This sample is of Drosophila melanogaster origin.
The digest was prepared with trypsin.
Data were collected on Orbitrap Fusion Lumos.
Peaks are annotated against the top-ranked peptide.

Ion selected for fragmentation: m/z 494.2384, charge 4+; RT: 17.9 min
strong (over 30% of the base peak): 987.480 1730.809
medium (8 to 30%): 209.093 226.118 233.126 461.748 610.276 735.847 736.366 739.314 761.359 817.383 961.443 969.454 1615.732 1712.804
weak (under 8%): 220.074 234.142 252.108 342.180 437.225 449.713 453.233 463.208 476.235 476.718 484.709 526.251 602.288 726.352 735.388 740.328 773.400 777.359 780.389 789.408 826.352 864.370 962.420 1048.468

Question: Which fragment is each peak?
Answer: b2-H2O 226.118, y2 234.142, internal GGH 252.108, y4 526.251, y14++ 735.847, y7 777.359, b7 789.408, y15++ 817.383, y8 864.370, y9 961.443, y10 1048.468, y15-H2O 1615.732, y16-H2O 1712.804, y16 1730.809

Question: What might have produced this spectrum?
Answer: DKPYTLAHSPSGGHYESK
Chance of being right: 0.99